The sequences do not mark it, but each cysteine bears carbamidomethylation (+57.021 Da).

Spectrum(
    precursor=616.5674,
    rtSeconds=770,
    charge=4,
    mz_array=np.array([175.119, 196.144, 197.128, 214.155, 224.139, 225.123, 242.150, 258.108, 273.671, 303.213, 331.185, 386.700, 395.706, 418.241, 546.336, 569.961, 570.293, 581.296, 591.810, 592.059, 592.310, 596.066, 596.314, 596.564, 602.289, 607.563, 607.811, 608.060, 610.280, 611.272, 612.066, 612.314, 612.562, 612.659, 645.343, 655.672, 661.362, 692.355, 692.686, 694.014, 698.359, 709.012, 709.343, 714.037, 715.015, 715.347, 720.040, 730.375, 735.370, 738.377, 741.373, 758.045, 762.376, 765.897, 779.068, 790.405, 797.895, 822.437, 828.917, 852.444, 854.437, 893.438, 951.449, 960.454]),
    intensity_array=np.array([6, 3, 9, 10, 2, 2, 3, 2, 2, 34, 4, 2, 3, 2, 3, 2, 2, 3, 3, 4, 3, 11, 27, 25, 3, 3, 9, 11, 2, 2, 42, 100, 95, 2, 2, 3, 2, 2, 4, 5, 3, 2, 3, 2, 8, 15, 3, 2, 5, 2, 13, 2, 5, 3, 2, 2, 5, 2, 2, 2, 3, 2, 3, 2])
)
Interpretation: QIEQEKLASM(+15.99)KKQDEDKDKR 0.99
Modifications: oxidation on M10; Elemental formula: C101H175N31O38S; Precursor mass error: -1.2 ppm; Intensity explained: 70%; Cleavages seen: 16 of 19; Source protein: Serine/arginine repetitive matrix protein 1 (SRRM1, Q8IYB3); Position in protein: 135-154; Neutral mass: 2462.240 Da; Order not fixed by the main ion series: S9-M10, K12-D14
Peak assignments: 175.119: y1; 214.155: a2; 224.139: b2-H2O; 225.123: b2-NH3; 242.150: b2; 258.108: internal EQ; 273.671: y4++; 303.213: y2; 331.185: y5++; 386.700: y6-H2O++; 395.706: y6++; 418.241: y3; 546.336: y4; 569.961: y14+++; 570.293: y14+++ isotope; 581.296: y9++; 610.280: b5-H2O; 611.272: b5-NH3; 612.066: p-H2O++++; 612.314: p-NH3++++; 612.562: p-NH3++++ isotope; 612.659: y15+++; 645.343: y10++; 655.672: y16+++; 661.362: y5; 698.359: y17+++; 730.375: y12-CH4SO++; 738.377: b6-H2O; 741.373: y18+++; 762.376: y12++; 765.897: y13-CH4SO++; 779.068: y19+++; 790.405: y6; 797.895: y13++; 822.437: y14-CH4SO++; 828.917: b14-NH3++; 852.444: b7-NH3; 854.437: y14++; 893.438: b15-NH3++

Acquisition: Source organism: Homo sapiens. Sample details: strain: HEK293T; material: cells. The protein sample was treated with trypsin for digestion. For these spectra the fragmentation method was HCD.